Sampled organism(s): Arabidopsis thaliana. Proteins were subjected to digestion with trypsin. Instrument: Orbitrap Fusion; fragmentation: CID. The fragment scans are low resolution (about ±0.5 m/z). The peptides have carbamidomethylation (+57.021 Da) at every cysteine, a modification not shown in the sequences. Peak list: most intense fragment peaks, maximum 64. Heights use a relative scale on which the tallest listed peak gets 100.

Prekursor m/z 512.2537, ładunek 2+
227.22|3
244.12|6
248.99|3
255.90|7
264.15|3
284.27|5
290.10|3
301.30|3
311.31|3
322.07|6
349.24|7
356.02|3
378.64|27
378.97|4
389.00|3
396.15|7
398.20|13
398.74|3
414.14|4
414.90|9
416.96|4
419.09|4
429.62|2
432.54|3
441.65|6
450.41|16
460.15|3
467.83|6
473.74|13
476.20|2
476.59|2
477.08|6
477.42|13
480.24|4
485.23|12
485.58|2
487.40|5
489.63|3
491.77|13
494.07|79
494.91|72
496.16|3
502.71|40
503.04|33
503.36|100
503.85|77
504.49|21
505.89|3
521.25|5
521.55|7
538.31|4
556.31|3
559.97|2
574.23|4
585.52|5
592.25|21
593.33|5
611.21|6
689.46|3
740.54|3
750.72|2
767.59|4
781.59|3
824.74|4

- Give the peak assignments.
  y3: 349.24
y4: 450.41
y5: 521.25
y6: 592.25
b5-H2O: 414.14
b6-H2O: 485.23
b7-H2O: 556.31
parent-H2O++: 503.36
y6 isotope: 593.33

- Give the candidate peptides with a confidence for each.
  EGSSAAATTTK
Conf.: near certain

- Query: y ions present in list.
  y3, y4, y5 and y6.

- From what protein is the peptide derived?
  UDP-glucuronic acid decarboxylase 2 (UXS2, Q9LZI2), residues 431 to 441; the same sequence is also encoded elsewhere (other genes: 3).

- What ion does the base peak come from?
  That's parent-H2O++ at m/z 503.36, in other words the whole peptide after loss of water.